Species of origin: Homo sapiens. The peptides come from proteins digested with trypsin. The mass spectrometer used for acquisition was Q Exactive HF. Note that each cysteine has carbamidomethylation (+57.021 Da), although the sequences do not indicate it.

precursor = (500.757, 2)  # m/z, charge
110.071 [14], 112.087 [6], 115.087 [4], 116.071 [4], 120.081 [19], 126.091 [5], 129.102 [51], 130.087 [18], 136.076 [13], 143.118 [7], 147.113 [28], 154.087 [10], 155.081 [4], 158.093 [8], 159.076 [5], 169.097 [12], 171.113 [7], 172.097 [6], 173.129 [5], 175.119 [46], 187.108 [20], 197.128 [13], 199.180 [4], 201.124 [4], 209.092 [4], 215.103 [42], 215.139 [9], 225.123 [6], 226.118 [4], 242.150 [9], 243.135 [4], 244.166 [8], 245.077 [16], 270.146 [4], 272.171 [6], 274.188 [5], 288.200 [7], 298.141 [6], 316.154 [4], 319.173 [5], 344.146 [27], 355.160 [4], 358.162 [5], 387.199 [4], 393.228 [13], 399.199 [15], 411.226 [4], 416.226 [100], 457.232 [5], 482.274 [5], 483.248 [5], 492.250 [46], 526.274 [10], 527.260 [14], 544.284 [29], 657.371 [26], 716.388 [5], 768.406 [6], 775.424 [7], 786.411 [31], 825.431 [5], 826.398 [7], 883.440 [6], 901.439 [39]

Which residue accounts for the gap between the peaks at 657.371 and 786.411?
Between the peaks lies a gap of 129.040, matching glutamate (E), for which the residue mass is 129.043.

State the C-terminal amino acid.
R (arginine).

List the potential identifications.
VDELQPGSR - 0.99

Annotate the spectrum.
{"416.226": "y4", "175.119": "y1", "215.103": "b2", "901.439": "y8", "786.411": "y7", "544.284": "y5", "344.146": "b3", "657.371": "y6", "187.108": "a2", "245.077": "internal-DE", "399.199": "y4-NH3", "527.260": "y5-NH3", "526.274": "y5-H2O", "215.139": "internal-EL-CO", "242.150": "internal-LQ", "158.093": "y1-NH3", "826.398": "b8", "112.087": "immonium R-NH3", "225.123": "internal-EL-H2O", "768.406": "y7-H2O", "319.173": "y3", "358.162": "internal-DEL", "457.232": "b4", "155.081": "internal-PG", "243.135": "internal-EL", "226.118": "internal-QP", "316.154": "a3"}

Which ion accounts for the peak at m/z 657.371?
m/z 657.371 is assigned as y6, that is, the last 6 residues (LQPGSR), charge 1+.

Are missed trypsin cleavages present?
No site was missed.